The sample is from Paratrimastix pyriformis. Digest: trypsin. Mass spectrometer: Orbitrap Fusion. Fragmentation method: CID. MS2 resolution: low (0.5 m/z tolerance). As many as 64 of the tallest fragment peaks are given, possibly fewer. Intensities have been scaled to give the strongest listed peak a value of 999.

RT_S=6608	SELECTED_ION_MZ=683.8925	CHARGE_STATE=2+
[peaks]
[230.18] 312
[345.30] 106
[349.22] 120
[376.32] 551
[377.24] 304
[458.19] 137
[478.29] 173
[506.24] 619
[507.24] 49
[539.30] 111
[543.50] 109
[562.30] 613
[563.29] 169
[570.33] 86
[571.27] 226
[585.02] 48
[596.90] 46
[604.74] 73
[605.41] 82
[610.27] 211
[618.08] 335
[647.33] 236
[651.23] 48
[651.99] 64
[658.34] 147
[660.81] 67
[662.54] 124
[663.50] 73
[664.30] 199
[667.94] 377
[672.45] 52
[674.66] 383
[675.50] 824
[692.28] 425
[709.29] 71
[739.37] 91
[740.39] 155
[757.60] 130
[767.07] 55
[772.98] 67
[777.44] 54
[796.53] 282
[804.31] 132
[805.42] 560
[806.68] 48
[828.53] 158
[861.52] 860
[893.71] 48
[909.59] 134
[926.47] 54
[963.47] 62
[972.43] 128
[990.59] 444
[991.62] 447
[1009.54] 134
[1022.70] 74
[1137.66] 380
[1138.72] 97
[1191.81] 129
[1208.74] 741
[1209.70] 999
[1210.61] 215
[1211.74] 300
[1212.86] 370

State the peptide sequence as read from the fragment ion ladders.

With a charge of 2+, the precursor at m/z 683.8925 amounts to 1365.770 Da as a neutral molecule.

y series | from C-terminus | start H2O + H+ (19.018):
y1 376.32: +357.30 = K(+229.16)
y2 562.30: +185.98 = W
y 861.52: +299.22 = a gap (could be L/I + W, in either order)
y 990.59: +129.07 = E
Remaining mass between the last y ion and MH+: 376.19 = F with the terminal +229.16

b series, reading in from the N-terminus, initial value a proton (1.007):
b2 506.24: +505.23 = a gap (could be E + F, or E + M(+15.99), or L/I + Y, after taking off the terminal +229.16, in either order)
b3 563.29: +57.05 = G
b4 692.28: +128.99 = E
b5 805.42: +113.14 = L/I
b6 991.62: +186.20 = W
Beyond the last b ion, up to the whole peptide (MH+, less water): 357.15 = K(+229.16)

The assignment is [TMT6plex]-FEGELWK[TMT6plex], and calculation gives its mass as 1365.770 Da. Telling L from I takes more than these masses.

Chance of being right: 99%
Peak annotations: a1 = 349.22 | y1 = 376.32 | a2 = 478.29 | b2 = 506.24 | b2 iso1 = 507.24 | y2 = 562.30 | b3 = 563.29 | y3-NH3 = 658.34 | precursor-H2O²⁺ = 674.66 | b4 = 692.28 | a5 = 777.44 | b5 = 805.42 | y5 = 861.52 | a6 = 963.47 | y6 = 990.59 | b6 = 991.62